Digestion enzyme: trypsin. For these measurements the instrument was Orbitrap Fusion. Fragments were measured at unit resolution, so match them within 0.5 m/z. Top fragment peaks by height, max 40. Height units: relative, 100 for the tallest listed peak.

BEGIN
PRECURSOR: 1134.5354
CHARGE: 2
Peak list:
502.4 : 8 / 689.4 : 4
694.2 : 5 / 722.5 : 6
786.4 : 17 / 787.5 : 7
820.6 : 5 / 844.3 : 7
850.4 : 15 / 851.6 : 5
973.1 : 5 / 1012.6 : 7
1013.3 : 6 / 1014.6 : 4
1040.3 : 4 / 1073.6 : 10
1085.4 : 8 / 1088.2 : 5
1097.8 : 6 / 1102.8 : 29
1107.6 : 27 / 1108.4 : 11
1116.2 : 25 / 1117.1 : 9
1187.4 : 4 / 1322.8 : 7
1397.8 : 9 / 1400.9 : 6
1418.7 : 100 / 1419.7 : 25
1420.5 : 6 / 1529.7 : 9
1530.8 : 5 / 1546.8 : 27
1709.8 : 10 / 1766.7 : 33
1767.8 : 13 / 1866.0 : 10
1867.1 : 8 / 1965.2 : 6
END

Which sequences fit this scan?
M[Oxidation]PSAVGYQPTLGTEMGSLQER
Assignment confidence: very high, 99%

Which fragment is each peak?
1418.7 (y13) | 1766.7 (y16) | 1107.6 (y10) | 1546.8 (y14) | 1419.7 (y13 iso1) | 850.4 (b8) | 1767.8 (y16 iso1) | 1866.0 (y17) | 1709.8 (y15) | 1529.7 (y14-17) | 502.4 (b5) | 1867.1 (y17 iso1) | 1012.6 (y19^2+) | 722.5 (b7) | 1400.9 (y13-18) | 1965.2 (b19) | 694.2 (a7) | 820.6 (y7) | 1530.8 (y14-17 iso1) | 689.4 (y6)

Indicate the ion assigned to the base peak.
m/z 1418.7 corresponds to y13, i.e. the last 13 residues (PTLGTEMGSLQER), charge 1+.